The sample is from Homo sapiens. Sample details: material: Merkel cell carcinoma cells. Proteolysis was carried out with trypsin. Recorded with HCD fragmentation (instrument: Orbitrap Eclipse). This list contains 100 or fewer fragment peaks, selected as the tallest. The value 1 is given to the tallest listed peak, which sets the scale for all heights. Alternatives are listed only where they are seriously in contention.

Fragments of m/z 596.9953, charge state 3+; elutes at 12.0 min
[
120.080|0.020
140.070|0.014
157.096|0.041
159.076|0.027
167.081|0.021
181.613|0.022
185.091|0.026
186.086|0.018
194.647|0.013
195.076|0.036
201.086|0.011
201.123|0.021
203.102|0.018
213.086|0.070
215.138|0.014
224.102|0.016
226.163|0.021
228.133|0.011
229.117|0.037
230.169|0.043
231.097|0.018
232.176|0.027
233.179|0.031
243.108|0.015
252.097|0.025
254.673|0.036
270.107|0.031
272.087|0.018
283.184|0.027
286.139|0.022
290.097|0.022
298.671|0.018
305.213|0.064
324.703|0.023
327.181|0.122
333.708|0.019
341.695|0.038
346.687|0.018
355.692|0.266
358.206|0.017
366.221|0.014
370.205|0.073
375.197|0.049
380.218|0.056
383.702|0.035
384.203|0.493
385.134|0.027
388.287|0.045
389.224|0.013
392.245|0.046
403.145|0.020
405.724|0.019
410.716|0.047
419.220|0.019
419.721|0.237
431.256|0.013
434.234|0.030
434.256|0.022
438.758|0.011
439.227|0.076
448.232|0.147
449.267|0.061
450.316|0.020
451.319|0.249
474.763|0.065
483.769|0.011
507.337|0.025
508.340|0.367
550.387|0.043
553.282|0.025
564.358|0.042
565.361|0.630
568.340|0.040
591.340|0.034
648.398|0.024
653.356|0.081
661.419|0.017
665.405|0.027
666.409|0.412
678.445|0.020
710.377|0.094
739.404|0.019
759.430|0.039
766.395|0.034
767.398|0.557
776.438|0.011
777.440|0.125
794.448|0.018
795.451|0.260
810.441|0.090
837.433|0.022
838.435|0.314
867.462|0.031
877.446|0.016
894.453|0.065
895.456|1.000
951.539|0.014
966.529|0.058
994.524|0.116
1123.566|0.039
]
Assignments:
451.319	y1
226.163	y1++
565.361	y2
283.184	y2++
666.409	y3
333.708	y3++
795.451	y4
1123.566	b8
648.398	y3-H2O
324.703	y3-H2O++
777.440	y4-H2O
389.224	y4-H2O++
438.758	y5-H2O++
305.213	tag ion
Ranking: {"(tmtpro)-TETASTVETNK(tmtpro)": 0.60, "(tmtpro)-TETASTVTENK(tmtpro)": 0.10}
Two adjacent residues could be the other way round.